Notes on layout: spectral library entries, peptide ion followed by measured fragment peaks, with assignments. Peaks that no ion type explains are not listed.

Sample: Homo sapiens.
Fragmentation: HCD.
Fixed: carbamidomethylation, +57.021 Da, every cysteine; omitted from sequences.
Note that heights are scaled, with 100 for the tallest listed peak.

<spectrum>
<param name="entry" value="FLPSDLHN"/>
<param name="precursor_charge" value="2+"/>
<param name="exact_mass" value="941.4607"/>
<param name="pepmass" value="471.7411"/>
<MZ>682.319 665.294 664.307 585.266 568.241 567.258 550.266 498.235 481.207 453.210 413.206 383.206 366.180 341.664 333.150 332.657 300.121 282.110 270.121 261.161 253.094 252.110 251.152 233.166 223.156 185.093 157.098 133.062 120.082 110.072</MZ>
<ab>61 20 5 33 9 4 23 8 4 8 11 16 6 65 12 3 18 3 37 11 10 1 8 84 2 3 4 2 100 18</ab>
<annotation>"y(6)" "y(6)-NH3" "y(6)-H2O" "y(5)" "y(5)-NH3" "y(5)-H2O" "internal PSDLH" "y(4)" "y(4)-NH3" "internal SDLH" "internal LPSD" "y(3)" "y(3)-NH3" "y(6)++" "y(6)-NH3++" "y(6)-H2O++" "internal PSD" "internal PSD-H2O" "y(2)" "b(2)" "y(2)-NH3" "y(2)-H2O" "internal LH" "a(2)" "internal LH-CO" "internal PS" "internal PS-CO" "y(1)" "imm F" "imm H"</annotation>
</spectrum>
Assignment confidence: near certain, 99%

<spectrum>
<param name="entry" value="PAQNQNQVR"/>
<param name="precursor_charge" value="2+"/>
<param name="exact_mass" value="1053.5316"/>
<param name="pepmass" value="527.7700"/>
<MZ>957.485 940.449 886.445 869.421 758.386 741.365 644.342 627.320 519.259 516.288 499.264 443.728 435.217 411.196 402.244 297.155 274.186 243.107 175.118 169.096 141.102</MZ>
<ab>49 17 63 35 100 19 38 11 18 46 9 4 12 4 16 18 16 11 36 20 25</ab>
<annotation>"y(8)" "y(8)-NH3" "y(7)" "y(7)-NH3" "y(6)" "y(6)-NH3" "y(5)" "y(5)-NH3" "prec-NH3++" "y(4)" "y(4)-NH3" "y(7)++" "y(7)-NH3++" "b(4)" "y(3)" "b(3)" "y(2)" "internal QN" "y(1)" "b(2)" "a(2)"</annotation>
</spectrum>
Assignment confidence: near certain, 99%